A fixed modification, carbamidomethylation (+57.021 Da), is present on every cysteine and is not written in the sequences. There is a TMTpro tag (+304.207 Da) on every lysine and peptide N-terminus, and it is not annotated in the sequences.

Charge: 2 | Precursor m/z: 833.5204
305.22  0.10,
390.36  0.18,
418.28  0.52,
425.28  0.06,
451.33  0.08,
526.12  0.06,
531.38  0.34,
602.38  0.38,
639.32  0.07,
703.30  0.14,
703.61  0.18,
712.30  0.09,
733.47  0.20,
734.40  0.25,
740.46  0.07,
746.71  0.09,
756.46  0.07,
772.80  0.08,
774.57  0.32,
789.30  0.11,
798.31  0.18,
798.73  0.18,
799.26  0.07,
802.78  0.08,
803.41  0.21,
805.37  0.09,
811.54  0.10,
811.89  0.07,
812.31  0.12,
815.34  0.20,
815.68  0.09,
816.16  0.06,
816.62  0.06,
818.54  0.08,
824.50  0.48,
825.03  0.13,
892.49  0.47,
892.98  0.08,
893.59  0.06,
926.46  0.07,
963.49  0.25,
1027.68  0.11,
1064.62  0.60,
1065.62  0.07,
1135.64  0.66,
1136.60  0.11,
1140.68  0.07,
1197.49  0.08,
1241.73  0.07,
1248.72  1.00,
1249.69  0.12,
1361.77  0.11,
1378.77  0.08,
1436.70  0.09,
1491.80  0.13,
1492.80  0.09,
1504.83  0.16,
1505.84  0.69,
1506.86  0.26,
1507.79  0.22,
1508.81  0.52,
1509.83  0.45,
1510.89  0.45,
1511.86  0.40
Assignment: LLATAGPVLTHLR [0.99]
PTMs: only the fixed ones; Formula: C70[13C]7H133N19[15N]2O19; Mass error: +0.0 ppm; Matched intensity: 50%; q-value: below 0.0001; Measured neutral mass: 1665.026 Da; Order not fixed by the main ion series: G6-V8
Fragment matches: 390.36 a1; 418.28 b1; 425.28 y3; 531.38 b2; 602.38 b3; 639.32 y5; 703.61 b4; 756.46 b5-H2O; 774.57 b5; 818.54 y7-NH3; 824.50 p-H2O^2; 892.49 y8; 963.49 y9; 1027.68 b8; 1064.62 y10; 1065.62 y10 M+1; 1135.64 y11; 1136.60 y11 M+1; 1140.68 b9; 1241.73 b10; 1248.72 y12; 1249.69 y12 M+1; 1378.77 b11; 1491.80 b12; 1492.80 b12 M+1

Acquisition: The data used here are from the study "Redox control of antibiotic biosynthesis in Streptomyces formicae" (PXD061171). The sample comes from Streptomyces formicae. Recorded for this sample: material: whole-cell biomass; medium: SFM agar; time: 5 days growth. Digestion enzyme: trypsin. For these measurements the instrument was Orbitrap Eclipse and fragmentation was done by CID. Fragment m/z values are accurate only to about 0.5.